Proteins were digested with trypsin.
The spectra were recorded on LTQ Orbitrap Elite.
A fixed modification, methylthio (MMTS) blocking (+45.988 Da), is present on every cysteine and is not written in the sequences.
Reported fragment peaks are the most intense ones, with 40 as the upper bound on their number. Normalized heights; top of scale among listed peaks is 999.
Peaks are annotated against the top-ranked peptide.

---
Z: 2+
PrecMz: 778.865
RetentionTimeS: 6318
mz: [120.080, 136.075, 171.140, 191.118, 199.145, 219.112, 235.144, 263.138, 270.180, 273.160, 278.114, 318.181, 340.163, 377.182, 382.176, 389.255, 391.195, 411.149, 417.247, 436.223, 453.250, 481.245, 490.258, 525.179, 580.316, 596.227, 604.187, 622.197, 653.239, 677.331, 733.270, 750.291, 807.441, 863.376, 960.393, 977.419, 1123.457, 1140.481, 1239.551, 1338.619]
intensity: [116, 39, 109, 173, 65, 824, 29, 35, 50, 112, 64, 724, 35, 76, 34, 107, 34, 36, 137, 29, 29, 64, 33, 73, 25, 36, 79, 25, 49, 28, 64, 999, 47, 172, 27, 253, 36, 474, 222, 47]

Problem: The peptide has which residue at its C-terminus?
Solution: Lysine, written K.

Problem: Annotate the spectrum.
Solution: immonium F (120.080); immonium Y (136.075); a2 (191.118); internal-VV (199.145); b2 (219.112); internal-VY-CO (235.144); internal-VY (263.138); internal-AVV (270.180); internal-YN (278.114); b3 (318.181); internal-PGAN (340.163); internal-VYN (377.182); a4 (389.255); internal-YNL (391.195); b4 (417.247); y4 (525.179); b5 (580.316); internal-PGANCD (604.187); y6 (653.239); b6-NH3 (677.331); y7-NH3 (733.270); y7 (750.291); b7 (807.441); y8 (863.376); y9-NH3 (960.393); y9 (977.419); y10-NH3 (1123.457); y10 (1140.481); y11 (1239.551); y12 (1338.619)

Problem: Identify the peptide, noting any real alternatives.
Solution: FAVVYNLPGANCDK (99%)

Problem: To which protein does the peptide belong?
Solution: Cystatin domain-containing protein (HPBE_LOCUS14259, A0A183FZQ5), residues 96 to 109.

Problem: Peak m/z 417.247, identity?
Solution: The signal at m/z 417.247 is annotated b4: the first 4 residues (FAVV), charge 1+.

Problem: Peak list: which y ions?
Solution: y4, y6, y7, y8, y9, y10, y11 and y12.

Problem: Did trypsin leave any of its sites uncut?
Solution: None.